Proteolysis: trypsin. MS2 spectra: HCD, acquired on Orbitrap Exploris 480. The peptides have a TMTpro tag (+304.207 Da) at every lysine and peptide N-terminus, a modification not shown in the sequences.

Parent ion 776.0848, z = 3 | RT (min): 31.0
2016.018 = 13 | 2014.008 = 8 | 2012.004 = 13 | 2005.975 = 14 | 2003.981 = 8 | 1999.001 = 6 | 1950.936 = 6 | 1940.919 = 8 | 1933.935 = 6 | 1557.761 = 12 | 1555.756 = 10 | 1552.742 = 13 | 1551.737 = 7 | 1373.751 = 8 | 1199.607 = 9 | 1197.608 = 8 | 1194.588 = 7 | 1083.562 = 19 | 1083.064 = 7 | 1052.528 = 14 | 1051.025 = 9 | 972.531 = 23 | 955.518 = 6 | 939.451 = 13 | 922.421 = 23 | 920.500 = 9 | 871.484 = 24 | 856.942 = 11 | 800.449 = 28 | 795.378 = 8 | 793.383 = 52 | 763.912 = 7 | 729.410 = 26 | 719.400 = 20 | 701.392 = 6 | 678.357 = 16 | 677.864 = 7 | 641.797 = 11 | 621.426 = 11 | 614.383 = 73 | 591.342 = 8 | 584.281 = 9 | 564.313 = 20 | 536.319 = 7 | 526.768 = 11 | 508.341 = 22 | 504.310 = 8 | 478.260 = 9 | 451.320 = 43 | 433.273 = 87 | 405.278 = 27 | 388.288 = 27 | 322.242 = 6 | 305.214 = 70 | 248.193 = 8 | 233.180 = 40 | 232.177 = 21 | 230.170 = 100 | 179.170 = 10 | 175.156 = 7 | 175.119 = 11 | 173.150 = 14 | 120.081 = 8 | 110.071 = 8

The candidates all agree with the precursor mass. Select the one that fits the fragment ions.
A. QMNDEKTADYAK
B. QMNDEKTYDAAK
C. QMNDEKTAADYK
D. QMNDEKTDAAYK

QMNDEKTAADYK, labeled C.

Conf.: very strong, 99%
Fragment ions:
305.214  whole tag
405.278  a1
433.273  b1
451.320  y1
478.260  y6-NH3(2+)
536.319  a2
564.313  b2
614.383  y2
677.864  b6(2+)
678.357  b3
729.410  y3
763.912  b8(2+)
793.383  b4
800.449  y4
856.942  b10(2+)
871.484  y5
922.421  b5
972.531  y6